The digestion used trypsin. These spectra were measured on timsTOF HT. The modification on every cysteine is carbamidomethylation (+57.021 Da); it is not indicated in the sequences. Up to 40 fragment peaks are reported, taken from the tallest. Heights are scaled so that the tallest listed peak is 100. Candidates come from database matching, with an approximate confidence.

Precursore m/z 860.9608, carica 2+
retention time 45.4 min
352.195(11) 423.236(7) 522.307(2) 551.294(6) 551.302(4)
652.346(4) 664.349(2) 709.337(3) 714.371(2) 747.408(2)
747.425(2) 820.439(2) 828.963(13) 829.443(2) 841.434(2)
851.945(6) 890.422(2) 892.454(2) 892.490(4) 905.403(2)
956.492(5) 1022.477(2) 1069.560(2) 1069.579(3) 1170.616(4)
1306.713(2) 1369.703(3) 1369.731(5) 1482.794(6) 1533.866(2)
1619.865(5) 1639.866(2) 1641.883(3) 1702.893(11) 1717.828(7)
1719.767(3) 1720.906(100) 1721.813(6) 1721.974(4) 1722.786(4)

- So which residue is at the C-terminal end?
  Arginine, R.

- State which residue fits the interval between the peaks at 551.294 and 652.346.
  For a gap of 101.052, the match is threonine (T), with residue mass 101.048.

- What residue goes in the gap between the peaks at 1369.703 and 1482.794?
  Observed difference: 113.091. Matching residue: leucine or isoleucine (L/I). Residue mass: 113.084.

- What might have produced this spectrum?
  THLAQTITSM[Oxidation]VFSLR - 99%

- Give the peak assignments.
  352.195 -> b3+, 423.236 -> b4+, 522.307 -> y4+, 551.294 -> b5+, 652.346 -> b6+, 747.408 -> b7-H2O+, 828.963 -> precursor-CH4SO++, 851.945 -> precursor-H2O++, 892.490 -> y8-CH4SO+, 956.492 -> y8+, 1069.579 -> y9+, 1170.616 -> y10+, 1369.703 -> y12+, 1482.794 -> y13+, 1619.865 -> y14+, 1720.906 -> precursor+

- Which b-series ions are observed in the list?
  b3, b4, b5 and b6.

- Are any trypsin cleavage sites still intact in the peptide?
  Zero missed sites.

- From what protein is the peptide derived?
  Isoleucine--tRNA ligase (ileS, A0A3M7LEV7), residues 891 to 905.

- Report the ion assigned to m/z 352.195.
  That peak, m/z 352.195, is b3+: the first 3 residues (THL), charge 1+.